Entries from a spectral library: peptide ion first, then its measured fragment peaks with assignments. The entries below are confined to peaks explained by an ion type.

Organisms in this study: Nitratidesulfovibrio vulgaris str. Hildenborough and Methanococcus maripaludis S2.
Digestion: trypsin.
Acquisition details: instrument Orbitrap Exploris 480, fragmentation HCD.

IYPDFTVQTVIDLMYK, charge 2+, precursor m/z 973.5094
120.081	13	immonium F
129.102	31	y1-H2O
130.087	5	y1-NH3
136.076	52	immonium Y
147.114	14	y1
173.130	6	internal TV-CO
185.094	13	internal PD-CO
200.141	6	internal VQ-CO
201.125	6	internal TV
213.088	61	internal PD
228.137	7	internal VQ
229.121	8	internal ID
230.116	5	internal QT
249.160	66	a2
277.155	21	b2
310.177	26	y2
360.157	51	internal PDF
376.153	7	internal YPD
441.215	19	y3
461.204	38	internal PDFT
554.303	23	y4
560.274	23	internal PDFTV
669.330	29	y5
688.329	24	internal PDFTVQ
782.413	40	y6
826.423	22	y14-H2O^2
835.432	71	y14^2
881.483	25	y7
916.961	28	y15^2
982.529	62	y8
1093.569	28	y9-NH3
1110.589	100	y9
1209.662	61	y10
1293.687	7	y11-NH3
1310.705	45	y11
1457.771	24	y12
1669.854	31	y14
How sure: 99%

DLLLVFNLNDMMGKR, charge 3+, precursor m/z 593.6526
120.081	27	immonium F
175.121	11	y1
185.166	22	internal LV-CO
199.182	17	internal LL-CO
201.124	100	a2
213.161	14	internal LV
227.177	25	internal LL
229.119	76	b2
262.121	12	internal FN
342.204	46	b3
360.239	8	y3
361.190	10	internal VFN
455.289	11	b4
491.280	6	y4
539.765	15	y9^2
613.298	54	y10^2
622.318	17	y5
662.831	28	y11^2
719.366	19	y12^2
737.351	14	y6
775.919	12	y13^2
834.371	8	y7-NH3
851.389	43	y7
964.478	21	y8
1061.500	7	y9-NH3
1078.513	33	y9
1225.592	24	y10
How sure: 99%

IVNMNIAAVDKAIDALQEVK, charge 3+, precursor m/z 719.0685
129.103	9	y1-H2O
147.113	7	y1
185.166	100	a2
200.140	4	internal KA
213.161	39	b2
214.120	6	internal VN
218.097	7	internal NM-CO
228.135	4	internal NI
244.131	4	internal DK
246.092	21	internal NM
246.182	11	y2
299.173	4	internal NIA
327.204	24	b3
359.177	4	internal MNI
360.134	17	internal NMN
375.226	5	y3
473.219	11	internal NMNI
503.285	8	y4
555.262	4	b5-NH3
557.830	4	y10^2
572.289	4	b5
664.874	4	y12^2
687.406	18	y6
700.396	10	y13^2
735.914	26	y14^2
792.456	13	y15^2
802.433	20	y7
849.478	24	y16^2
915.001	19	y17^2
915.507	31	y17^2 13C
963.509	11	y18-NH3^2
968.540	3	y9-H2O
972.022	81	y18^2
986.557	18	y9
1013.042	3	y19-NH3^2
1013.543	5	y19-NH3^2 13C
1021.555	19	y19^2
1114.649	11	y10
1229.680	18	y11
1328.744	12	y12
1399.782	13	y13
1470.825	17	y14
How sure: 99%